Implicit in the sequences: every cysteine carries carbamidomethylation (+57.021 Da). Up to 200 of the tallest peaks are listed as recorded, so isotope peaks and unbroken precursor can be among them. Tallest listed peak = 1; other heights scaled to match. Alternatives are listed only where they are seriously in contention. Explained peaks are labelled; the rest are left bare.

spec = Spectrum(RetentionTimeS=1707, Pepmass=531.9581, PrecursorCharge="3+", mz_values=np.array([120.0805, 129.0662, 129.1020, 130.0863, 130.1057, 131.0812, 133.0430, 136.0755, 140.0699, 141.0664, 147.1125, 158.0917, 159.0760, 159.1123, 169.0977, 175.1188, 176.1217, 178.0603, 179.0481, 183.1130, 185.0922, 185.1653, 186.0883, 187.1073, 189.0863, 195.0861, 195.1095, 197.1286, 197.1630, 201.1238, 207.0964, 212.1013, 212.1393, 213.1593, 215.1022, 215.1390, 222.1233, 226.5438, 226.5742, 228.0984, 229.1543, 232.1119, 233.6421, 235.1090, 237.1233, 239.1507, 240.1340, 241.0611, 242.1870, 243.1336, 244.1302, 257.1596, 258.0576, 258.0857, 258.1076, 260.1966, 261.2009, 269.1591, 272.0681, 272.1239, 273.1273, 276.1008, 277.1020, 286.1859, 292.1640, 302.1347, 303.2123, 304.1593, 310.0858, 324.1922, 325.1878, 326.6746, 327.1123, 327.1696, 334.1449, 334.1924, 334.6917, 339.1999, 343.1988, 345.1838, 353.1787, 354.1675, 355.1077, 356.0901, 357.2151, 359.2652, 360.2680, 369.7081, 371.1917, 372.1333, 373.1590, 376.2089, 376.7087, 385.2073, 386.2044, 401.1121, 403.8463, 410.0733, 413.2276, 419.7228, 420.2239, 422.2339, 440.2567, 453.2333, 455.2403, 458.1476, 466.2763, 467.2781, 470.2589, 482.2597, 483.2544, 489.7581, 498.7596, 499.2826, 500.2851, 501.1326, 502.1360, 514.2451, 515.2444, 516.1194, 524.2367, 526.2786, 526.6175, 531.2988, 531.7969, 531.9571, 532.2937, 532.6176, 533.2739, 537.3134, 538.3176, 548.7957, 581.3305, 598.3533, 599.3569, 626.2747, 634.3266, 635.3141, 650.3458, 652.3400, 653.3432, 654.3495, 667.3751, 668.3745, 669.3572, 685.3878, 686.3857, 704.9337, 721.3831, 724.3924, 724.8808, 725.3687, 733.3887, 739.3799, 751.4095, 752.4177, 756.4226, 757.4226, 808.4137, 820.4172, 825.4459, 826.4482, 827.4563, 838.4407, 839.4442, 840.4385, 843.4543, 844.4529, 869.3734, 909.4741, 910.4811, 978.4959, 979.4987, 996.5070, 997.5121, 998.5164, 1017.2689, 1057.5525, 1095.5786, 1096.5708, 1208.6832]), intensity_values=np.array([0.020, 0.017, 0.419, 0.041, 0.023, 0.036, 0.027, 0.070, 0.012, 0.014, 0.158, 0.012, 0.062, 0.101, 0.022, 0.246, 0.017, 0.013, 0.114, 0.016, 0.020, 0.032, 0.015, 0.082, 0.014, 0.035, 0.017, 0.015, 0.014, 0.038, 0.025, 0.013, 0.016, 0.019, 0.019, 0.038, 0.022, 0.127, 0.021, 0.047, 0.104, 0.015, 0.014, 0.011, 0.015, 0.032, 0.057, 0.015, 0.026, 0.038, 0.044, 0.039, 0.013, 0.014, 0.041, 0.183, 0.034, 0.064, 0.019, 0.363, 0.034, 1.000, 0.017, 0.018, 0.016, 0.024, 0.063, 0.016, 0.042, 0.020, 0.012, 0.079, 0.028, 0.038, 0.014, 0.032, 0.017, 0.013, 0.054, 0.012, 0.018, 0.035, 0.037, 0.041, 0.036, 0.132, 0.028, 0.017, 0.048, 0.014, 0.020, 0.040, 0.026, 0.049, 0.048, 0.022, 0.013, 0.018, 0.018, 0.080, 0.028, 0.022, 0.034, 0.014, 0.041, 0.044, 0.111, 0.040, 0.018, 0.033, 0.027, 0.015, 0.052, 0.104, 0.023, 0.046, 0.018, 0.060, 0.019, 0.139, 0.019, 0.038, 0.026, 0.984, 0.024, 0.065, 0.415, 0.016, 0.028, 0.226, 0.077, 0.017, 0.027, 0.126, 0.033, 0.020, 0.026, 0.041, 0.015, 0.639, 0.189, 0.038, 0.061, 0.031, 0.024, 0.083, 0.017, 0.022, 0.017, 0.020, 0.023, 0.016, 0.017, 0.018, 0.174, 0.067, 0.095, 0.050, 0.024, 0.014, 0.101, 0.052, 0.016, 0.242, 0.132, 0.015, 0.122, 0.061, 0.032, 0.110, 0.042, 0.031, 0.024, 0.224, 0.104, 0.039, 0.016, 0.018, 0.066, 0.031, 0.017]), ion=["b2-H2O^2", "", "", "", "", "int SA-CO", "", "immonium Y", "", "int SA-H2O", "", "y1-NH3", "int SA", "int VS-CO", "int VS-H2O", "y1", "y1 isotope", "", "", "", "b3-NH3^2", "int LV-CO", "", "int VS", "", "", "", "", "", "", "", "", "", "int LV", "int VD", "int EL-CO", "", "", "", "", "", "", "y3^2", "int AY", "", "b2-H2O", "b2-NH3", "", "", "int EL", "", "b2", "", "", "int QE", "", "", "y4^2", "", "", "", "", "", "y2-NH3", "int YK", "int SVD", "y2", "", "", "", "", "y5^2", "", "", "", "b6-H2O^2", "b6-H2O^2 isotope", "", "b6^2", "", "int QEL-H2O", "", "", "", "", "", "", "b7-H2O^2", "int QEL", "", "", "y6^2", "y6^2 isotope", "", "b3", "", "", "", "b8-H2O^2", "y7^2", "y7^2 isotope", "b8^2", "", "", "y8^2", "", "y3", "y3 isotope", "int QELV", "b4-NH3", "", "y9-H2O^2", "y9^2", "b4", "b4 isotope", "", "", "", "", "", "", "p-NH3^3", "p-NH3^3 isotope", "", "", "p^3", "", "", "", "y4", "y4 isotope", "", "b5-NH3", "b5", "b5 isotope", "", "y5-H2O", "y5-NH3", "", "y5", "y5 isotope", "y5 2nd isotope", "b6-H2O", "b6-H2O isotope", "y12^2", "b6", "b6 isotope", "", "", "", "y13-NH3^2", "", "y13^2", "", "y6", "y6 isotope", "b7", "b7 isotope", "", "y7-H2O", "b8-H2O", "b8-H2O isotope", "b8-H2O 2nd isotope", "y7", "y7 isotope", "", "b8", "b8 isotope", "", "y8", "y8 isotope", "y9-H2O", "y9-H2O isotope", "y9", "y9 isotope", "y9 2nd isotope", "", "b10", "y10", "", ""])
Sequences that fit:
1) KQELVSASVDAYKR (prob. 80%)
2) KQEIVSASVDAYKR (prob. 15%)

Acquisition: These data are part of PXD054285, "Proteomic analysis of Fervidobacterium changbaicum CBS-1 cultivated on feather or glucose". The origin of the sample is Fervidobacterium changbaicum. Conditions of this sample: strain: CBS-1; genome: CP026721. Enzyme: trypsin. MS instrument: Orbitrap Exploris 480.